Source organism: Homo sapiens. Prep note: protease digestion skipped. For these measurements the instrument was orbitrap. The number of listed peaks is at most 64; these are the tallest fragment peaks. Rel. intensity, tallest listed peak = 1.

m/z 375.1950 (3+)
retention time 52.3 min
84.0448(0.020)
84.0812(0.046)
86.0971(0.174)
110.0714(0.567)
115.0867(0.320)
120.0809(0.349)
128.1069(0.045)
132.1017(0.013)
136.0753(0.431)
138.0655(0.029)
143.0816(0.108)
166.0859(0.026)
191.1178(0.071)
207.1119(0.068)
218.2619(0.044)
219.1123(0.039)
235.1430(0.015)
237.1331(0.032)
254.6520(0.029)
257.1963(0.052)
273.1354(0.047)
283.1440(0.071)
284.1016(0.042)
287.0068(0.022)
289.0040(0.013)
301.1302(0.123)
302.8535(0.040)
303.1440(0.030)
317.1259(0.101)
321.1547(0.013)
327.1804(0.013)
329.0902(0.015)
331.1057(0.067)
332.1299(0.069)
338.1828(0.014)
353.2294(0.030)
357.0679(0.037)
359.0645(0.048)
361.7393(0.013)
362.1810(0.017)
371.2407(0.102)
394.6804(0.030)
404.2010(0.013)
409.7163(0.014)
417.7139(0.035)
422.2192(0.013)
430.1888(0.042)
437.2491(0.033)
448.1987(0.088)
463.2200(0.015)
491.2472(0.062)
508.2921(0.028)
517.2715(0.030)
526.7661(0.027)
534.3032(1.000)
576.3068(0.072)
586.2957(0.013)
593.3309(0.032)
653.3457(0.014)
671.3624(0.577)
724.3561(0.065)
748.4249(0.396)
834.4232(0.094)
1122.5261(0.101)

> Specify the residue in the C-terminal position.
Tyrosine, Y.

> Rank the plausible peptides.
AAFYHPVRY (secure)

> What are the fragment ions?
| m/z | ion |
|---|---|
| 534.3032 | y4 |
| 671.3624 | y5 |
| 110.0714 | Imm-H |
| 136.0753 | Imm-Y |
| 120.0809 | Imm-F |
| 115.0867 | a2 |
| 301.1302 | internal YH |
| 143.0816 | b2 |
| 834.4232 | y6 |
| 448.1987 | internal FYH |
| 191.1178 | internal AF-CO |
| 491.2472 | y7 2+ |
| 273.1354 | internal YH-CO |
| 219.1123 | internal AF |
| 417.7139 | y6 2+ |
| 437.2491 | y3 |
| 353.2294 | internal PVR |
| 517.2715 | y4-NH3 |
| 526.7661 | y8 2+ |
| 338.1828 | y2 |
| 321.1547 | y2-NH3 |

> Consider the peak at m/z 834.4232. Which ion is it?
m/z 834.4232 is due to y6, that is, the last 6 residues (YHPVRY), charge 1+.

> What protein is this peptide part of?
NFU1 iron-sulfur cluster scaffold homolog, mitochondrial (NFU1, Q9UMS0), residues 50 to 58.

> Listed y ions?
y2, y3, y4, y5, y6, y7 and y8.